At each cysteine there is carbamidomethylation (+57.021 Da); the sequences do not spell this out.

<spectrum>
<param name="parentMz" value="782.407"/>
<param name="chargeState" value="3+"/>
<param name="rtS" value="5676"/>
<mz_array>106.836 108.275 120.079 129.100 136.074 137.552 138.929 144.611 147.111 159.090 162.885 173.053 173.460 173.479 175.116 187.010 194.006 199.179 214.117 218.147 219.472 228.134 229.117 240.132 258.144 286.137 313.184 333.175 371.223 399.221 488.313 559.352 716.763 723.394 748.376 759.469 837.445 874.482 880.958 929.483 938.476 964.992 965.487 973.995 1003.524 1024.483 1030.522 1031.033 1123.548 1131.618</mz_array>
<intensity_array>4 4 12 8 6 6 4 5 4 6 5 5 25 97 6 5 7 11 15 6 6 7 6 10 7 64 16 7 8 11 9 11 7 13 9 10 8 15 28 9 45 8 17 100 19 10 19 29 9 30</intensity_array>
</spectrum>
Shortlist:
#1 GDLLADSIDNSIKEDSLASLIR, probability 90%
Mods: none
Chemical formula: C99H169N27O38
Measured neutral mass: 2344.199 Da
Assignments: 173.053: b2 | 175.116: y1 | 229.117: int DL | 258.144: a3 | 286.137: b3 | 371.223: y7-H2O++ | 399.221: b4 | 488.313: y4 | 559.352: y5 | 723.394: y13++ | 759.469: y7 | 837.445: y15++ | 874.482: y8 | 880.958: y16++ | 929.483: y17-H2O++ | 938.476: y17++ | 964.992: y18-H2O++ | 965.487: y18-NH3++ | 973.995: y18++ | 1003.524: y9 | 1030.522: y19++ | 1131.618: y10

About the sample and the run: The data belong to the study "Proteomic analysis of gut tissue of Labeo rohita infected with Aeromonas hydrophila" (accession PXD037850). This sample is of Labeo rohita origin. Sample details: material: intestine tissue; treatment: vehicle (PBS injection); time: 48 hours post infection. The proteins underwent trypsin digestion. Recorded with HCD fragmentation (instrument: Orbitrap Fusion).